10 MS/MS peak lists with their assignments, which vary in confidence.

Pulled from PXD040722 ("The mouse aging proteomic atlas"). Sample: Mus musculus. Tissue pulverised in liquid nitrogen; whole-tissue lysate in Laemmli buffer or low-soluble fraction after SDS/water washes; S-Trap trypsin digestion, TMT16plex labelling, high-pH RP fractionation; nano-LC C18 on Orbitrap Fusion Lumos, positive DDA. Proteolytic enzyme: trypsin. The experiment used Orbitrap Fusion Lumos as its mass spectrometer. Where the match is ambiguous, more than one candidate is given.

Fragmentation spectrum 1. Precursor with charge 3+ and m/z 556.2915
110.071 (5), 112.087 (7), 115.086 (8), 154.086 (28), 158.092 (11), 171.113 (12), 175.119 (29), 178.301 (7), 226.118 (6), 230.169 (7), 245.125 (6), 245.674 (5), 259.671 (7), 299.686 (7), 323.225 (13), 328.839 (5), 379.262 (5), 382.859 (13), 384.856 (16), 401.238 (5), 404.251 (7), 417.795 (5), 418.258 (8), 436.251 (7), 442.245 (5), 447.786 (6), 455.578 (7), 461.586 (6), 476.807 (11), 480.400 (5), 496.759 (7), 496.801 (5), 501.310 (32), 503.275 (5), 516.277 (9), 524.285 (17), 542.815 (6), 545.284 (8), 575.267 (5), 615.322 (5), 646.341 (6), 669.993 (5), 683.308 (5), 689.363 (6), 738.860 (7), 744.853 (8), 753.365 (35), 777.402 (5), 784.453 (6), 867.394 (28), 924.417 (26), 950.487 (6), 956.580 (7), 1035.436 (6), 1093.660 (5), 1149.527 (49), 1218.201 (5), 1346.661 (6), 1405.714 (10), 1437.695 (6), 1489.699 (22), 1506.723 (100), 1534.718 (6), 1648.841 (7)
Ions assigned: 175.119 y1 +R; 867.394 y7; 924.417 y8 +G; 1149.527 y10 +PQ; 575.267 y10^2+; 259.671 b2^2+ +(+304.21)-GR; 646.341 b9^2+; 1405.714 b10 +N; 158.092 y1-NH3; 245.125 y2-NH3; 501.310 b2-NH3; 299.686 b3-NH3^2+; 112.087 imm(R-NH3)
Assignment: (+304.21)-GRPQGP(+15.99)SQYNSR [toss-up, 40%]

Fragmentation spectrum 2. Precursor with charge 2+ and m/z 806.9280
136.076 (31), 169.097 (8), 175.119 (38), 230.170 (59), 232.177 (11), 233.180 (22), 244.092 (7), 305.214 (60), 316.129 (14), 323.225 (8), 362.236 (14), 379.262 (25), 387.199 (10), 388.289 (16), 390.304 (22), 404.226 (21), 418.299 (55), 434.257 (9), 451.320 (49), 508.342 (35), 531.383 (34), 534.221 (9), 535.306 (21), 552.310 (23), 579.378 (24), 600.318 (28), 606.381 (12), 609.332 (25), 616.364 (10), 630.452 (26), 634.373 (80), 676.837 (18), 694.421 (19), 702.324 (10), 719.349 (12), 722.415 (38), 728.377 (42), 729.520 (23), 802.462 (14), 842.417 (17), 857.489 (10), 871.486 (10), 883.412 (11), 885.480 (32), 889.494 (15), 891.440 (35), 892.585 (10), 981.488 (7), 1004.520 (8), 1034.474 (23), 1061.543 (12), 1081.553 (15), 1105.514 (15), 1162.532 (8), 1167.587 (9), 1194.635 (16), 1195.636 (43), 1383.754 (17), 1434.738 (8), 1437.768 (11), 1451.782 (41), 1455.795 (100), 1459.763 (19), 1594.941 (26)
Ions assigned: 451.320 y1 +K[+304.2071]; 508.342 y2 +G; 579.378 y3 +A; 728.377 y4 +C[+45.9877]; 891.440 y5 +Y; 1004.520 y6 +L; 1061.543 y7 +G; 362.236 b1 +[+304.2071]-G; 552.310 b2 +W[+3.9949]; 609.332 b3 +G; 722.415 b4 +L; 885.480 b5 +Y; 1034.474 b6 +C[+45.9877]; 1105.514 b7 +A; 1162.532 b8 +G; 694.421 a4; 857.489 a5; 136.076 imm(Y); 305.214 whole tag
Assignment: [+304.2071]-GW[+3.9949]GLYC[+45.9877]AGK[+304.2071] [toss-up, 40%]

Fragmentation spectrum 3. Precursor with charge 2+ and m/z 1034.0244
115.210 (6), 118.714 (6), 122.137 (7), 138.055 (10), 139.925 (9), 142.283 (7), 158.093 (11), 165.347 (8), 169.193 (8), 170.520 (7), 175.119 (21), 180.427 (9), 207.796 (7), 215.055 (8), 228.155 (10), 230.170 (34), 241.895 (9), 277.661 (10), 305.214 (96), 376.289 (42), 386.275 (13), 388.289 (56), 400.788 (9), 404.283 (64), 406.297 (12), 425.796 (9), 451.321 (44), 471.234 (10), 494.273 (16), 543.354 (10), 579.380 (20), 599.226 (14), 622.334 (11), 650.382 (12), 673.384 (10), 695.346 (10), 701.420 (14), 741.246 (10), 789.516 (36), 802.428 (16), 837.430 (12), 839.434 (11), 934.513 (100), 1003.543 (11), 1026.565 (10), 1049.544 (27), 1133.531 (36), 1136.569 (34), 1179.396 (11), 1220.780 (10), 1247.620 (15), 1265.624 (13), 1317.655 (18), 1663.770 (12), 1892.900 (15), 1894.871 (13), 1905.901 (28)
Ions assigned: 175.119 y1 +R; 494.273 y4 +YGV; 622.334 y5 +Q; 934.513 y8 +LAQ; 1049.544 y9 +D; 1136.569 y10 +S; 1265.624 y11 +E; 1663.770 y15; 404.283 b1 +(+304.21)-V; 673.384 b4 +D(-18.01)AT; 802.428 b5 +E; 1133.531 b8 +ESD; 1317.655 b10 +LA; 1892.900 b15; 158.093 y1-NH3; 1247.620 y11-H2O; 376.289 a1; 305.214 whole tag
Assignment: (+304.21)-VD(-18.01)ATEESDLAQQYGVR [toss-up, 55%] / (+304.21)-VDAT(-18.01)EESDLAQQYGVR [long shot, 15%] / (+304.21)-VDATE(-18.01)ESDLAQQYGVR [long shot, 15%]

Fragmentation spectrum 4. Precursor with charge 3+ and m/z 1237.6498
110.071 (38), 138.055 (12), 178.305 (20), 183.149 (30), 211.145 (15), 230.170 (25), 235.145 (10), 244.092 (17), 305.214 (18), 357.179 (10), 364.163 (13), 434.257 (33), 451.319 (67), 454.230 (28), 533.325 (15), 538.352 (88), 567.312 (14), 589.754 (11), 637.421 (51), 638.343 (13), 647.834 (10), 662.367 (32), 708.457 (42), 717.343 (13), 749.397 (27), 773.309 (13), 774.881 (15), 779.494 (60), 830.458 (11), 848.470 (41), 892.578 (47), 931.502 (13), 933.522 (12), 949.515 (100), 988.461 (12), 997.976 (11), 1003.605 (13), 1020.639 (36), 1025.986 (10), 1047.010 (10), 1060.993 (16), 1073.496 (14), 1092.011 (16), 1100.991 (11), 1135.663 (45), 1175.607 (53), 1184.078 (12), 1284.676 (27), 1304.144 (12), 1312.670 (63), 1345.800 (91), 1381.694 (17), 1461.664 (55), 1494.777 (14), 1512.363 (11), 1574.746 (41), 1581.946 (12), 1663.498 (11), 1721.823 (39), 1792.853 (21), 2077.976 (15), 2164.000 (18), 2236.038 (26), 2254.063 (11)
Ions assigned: 451.319 y1 +K[+304.2071]; 538.352 y2 +S; 637.421 y3 +V; 708.457 y4 +A; 779.494 y5 +A; 892.578 y6 +I; 1020.639 y7 +Q; 1135.663 y8 +N[+0.9840]; 1345.800 y10 +PI; 434.257 b1 +[+304.2071]-E; 533.325 b2 +V; 662.367 b3 +E; 749.397 b4 +S; 848.470 b5 +V; 949.515 b6 +T; 1175.607 b8 +PE; 1312.670 b9 +H; 1461.664 b10 +C[+45.9877]; 1574.746 b11 +I; 1721.823 b12 +F; 1792.853 b13 +A; 1003.605 y7-NH3; 830.458 b5-H2O; 931.502 b6-H2O; 647.834 b9-H2O^2+; 988.461 b15-H2O^2+; 2164.000 b17-H2O; 2236.038 b18-NH3; 1284.676 a9; 183.149 int. LP-CO; 211.145 int. LP; 244.092 int. N[+0.9840]Q; 357.179 int. IN[+0.9840]Q; 364.163 int. PEH; 454.230 int. PIN[+0.9840]Q; 567.312 int. PIN[+0.9840]QI; 773.309 int. PEHC[+45.9877]IF; 110.071 imm(H); 305.214 whole tag
Assignment: [+304.2071]-EVESVTPEHC[+45.9877]IFASNTSALPIN[+0.9840]QIAAVSK[+304.2071] [very likely, 90%]

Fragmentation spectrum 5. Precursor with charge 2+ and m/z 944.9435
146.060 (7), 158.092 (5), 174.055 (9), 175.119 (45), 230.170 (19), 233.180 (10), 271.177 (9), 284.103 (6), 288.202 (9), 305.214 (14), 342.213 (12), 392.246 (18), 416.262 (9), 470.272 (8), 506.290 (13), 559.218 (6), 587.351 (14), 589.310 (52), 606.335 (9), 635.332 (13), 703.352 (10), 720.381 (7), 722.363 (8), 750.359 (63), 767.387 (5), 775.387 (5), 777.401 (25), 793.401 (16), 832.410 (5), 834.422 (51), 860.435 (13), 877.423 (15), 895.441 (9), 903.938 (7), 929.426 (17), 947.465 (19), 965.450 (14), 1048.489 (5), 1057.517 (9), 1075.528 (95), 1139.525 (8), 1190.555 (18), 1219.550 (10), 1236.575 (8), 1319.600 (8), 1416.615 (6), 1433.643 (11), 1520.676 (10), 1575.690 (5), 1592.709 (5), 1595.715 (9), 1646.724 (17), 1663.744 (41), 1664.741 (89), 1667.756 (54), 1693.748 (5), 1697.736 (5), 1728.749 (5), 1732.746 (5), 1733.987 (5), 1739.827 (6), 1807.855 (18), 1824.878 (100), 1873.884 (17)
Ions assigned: 175.119 y1 +R; 288.202 y2 +I; 416.262 y3 +Q; 606.335 y4 +W(+3.99); 720.381 y5 +N; 777.401 y6 +G; 1139.525 y9 +QSM(+15.99); 392.246 b1 +(+304.21)-S; 506.290 b2 +N; 635.332 b3 +E; 750.359 b4 +D; 965.450 b6 +QS; 158.092 y1-NH3; 271.177 y2-NH3; 589.310 y4-NH3; 703.352 y5-NH3; 860.435 y7-CH4SO; 947.465 y8-CH4SO; 1075.528 y9-CH4SO; 1190.555 y10-CH4SO; 1319.600 y11-CH4SO; 1433.643 y12-CH4SO; 1048.489 b7-CH4SO; 1219.550 b9-CH4SO; 1697.736 b12-NH3; 722.363 a4; 305.214 whole tag
Assignment: (+304.21)-SNEDQSM(+15.99)GNW(+3.99)QIR [very likely, 90%]

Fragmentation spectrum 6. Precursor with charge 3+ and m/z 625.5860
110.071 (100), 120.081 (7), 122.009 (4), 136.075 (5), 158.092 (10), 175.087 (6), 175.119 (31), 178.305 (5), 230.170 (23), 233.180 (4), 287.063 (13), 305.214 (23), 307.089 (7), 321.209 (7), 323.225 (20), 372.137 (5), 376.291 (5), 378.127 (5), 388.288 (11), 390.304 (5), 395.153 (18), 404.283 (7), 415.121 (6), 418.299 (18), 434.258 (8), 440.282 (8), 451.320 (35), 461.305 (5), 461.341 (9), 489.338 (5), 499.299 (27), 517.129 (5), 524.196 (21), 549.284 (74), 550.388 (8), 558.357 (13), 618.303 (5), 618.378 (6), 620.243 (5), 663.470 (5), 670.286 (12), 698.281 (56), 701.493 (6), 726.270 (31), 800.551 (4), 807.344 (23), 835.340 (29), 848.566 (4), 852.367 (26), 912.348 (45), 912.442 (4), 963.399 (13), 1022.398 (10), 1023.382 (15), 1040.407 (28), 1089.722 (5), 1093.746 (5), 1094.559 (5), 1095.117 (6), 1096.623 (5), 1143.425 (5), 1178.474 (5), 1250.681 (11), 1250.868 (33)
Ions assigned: 175.119 y1 +R; 395.153 y3 +AC[+45.9877]; 524.196 y4 +E; 726.270 y5 +W[+15.9949]; 912.348 y6 +W; 1040.407 y7 +Q; 434.258 b1 +[+304.2071]-E; 549.284 b2 +D; 698.281 b3 +C[+45.9877]; 835.340 b4 +H; 963.399 b5 +Q; 158.092 y1-NH3; 307.089 y2-NH3; 378.127 y3-NH3; 1022.398 y7-H2O; 1023.382 y7-NH3; 670.286 a3; 807.344 a4; 287.063 int. C[+45.9877]H; 415.121 int. C[+45.9877]HQ; 110.071 imm(H); 305.214 whole tag
Assignment: [+304.2071]-EDC[+45.9877]HQWW[+15.9949]EAC[+45.9877]R [toss-up, 40%]

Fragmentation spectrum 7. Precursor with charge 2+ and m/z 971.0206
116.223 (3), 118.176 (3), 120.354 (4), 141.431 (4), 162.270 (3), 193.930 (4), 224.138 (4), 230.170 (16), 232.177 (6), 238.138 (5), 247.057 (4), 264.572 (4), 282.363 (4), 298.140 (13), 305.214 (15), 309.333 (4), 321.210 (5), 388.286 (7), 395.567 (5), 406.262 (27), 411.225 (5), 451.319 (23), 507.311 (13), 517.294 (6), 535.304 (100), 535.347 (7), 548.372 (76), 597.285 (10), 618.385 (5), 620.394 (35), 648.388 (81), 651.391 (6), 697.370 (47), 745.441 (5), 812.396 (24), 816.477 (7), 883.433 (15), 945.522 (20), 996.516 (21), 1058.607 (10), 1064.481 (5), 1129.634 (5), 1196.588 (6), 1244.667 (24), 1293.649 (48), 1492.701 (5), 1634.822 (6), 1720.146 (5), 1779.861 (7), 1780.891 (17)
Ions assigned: 451.319 y1 +K[+304.2071]; 548.372 y2 +P; 697.370 y3 +C[+45.9877]; 812.396 y4 +D; 883.433 y5 +A; 996.516 y6 +L; 1196.588 y8 +AE; 1293.649 y9 +P; 406.262 b1 +[+304.2071]-T; 535.304 b2 +E; 648.388 b3 +I; 745.441 b4 +P; 816.477 b5 +A; 945.522 b6 +E; 1058.607 b7 +L; 1129.634 b8 +A; 1244.667 b9 +D; 517.294 b2-H2O; 507.311 a2; 620.394 a3; 247.057 int. C[+45.9877]P; 298.140 int. PAE; 411.225 int. EIPA; 597.285 int. PAELAD; 305.214 whole tag
Assignment: [+304.2071]-TEIPAELADC[+45.9877]PK[+304.2071] [very likely, 90%]

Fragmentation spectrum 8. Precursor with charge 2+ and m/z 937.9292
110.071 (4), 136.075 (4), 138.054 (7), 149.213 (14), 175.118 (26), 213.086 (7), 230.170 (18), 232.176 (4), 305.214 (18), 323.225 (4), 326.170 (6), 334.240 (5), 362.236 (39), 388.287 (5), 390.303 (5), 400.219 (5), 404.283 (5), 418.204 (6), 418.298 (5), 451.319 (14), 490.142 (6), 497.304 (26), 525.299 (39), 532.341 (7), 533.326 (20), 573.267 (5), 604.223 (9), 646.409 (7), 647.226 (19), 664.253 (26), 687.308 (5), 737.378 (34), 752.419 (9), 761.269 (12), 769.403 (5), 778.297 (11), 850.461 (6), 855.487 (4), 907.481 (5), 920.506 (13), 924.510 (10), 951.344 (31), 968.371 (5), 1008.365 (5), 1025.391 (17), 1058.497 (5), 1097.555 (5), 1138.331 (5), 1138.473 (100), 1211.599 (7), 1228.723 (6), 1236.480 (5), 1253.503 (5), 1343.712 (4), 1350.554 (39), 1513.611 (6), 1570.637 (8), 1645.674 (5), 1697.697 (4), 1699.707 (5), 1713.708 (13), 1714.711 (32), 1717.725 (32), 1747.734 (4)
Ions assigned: 175.118 y1 +R; 418.204 y4 +GGE; 664.253 y6 +PC[+45.9877]; 778.297 y7 +N; 968.371 y8 +W[+3.9949]; 1025.391 y9 +G; 1138.473 y10 +I; 1253.503 y11 +D; 1350.554 y12 +P; 1513.611 y13 +Y; 362.236 b1 +[+304.2071]-G; 525.299 b2 +Y; 737.378 b4 +PD; 850.461 b5 +I; 907.481 b6 +G; 1097.555 b7 +W[+3.9949]; 1211.599 b8 +N; 647.226 y6-NH3; 761.269 y7-NH3; 951.344 y8-NH3; 1008.365 y9-NH3; 1236.480 y11-NH3; 334.240 a1; 497.304 a2; 213.086 int. PD; 326.170 int. PDI; 490.142 int. PC[+45.9877]GGE; 573.267 int. PDIGW[+3.9949]; 687.308 int. PDIGW[+3.9949]N; 136.075 imm(Y); 305.214 whole tag
Assignment: [+304.2071]-GYPDIGW[+3.9949]NPC[+45.9877]GGER [toss-up, 40%]

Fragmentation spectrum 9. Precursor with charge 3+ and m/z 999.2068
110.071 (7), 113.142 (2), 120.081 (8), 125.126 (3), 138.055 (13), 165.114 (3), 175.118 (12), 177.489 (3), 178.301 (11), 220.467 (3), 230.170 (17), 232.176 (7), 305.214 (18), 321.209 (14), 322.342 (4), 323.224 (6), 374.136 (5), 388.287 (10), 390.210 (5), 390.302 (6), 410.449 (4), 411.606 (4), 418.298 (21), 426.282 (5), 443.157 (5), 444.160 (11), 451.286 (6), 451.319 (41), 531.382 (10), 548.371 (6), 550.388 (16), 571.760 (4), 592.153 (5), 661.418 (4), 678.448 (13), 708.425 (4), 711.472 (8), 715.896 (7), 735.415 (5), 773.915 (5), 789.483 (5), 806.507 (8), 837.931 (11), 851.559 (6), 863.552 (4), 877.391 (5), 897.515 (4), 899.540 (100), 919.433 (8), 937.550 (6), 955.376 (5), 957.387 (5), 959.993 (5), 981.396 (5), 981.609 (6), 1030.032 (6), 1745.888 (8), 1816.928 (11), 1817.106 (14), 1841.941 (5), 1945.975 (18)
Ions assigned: 451.319 y1 +K(+304.21); 550.388 y2 +V; 678.448 y3 +Q; 806.507 y4 +Q; 937.550 y5 +M; 851.559 b2 +(+304.21)-K(+304.21)N; 426.282 b2^2+; 715.896 b9^2+; 837.931 b11^2+ +DE; 1745.888 b12 +A; 1816.928 b13 +A; 1945.975 b14 +E; 1030.032 b15^2+ +L; 661.418 y3-NH3; 789.483 y4-NH3; 305.214 whole tag
Assignment: (+304.21)-K(+304.21)NPGVGN(-17.03)GDDEAAELMQQVK(+304.21) [likely, 65%]

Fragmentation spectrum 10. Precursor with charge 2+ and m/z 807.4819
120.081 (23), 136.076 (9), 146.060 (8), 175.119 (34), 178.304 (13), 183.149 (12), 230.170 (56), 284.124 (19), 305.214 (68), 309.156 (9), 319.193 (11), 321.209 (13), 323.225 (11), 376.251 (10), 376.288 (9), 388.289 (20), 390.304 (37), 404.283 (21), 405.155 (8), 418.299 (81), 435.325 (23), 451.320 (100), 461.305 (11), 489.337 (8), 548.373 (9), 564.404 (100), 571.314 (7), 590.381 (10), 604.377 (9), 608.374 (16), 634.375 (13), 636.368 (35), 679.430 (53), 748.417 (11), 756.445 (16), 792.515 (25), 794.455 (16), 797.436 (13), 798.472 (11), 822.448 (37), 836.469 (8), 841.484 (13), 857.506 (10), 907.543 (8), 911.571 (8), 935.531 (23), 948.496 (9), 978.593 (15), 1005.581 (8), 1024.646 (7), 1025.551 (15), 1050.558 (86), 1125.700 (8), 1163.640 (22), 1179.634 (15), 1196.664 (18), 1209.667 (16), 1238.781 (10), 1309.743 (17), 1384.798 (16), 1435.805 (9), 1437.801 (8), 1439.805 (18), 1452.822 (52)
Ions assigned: 451.320 y1 +K(+304.21); 564.404 y2 +L; 679.430 y3 +D; 792.515 y4 +L; 978.593 y5 +W; 1196.664 y6 +W(+31.99); 418.299 b1 +(+304.21)-L; 636.368 b2 +W(+31.99); 822.448 b3 +W; 935.531 b4 +L; 1050.558 b5 +D; 1163.640 b6 +L; 1179.634 y6-NH3; 390.304 a1; 608.374 a2; 794.455 a3; 798.472 precursor-H2O^2+; 405.155 int. W(+31.99)W; 305.214 whole tag
Assignment: (+304.21)-LW(+31.99)WLDLK(+304.21) [very likely, 90%]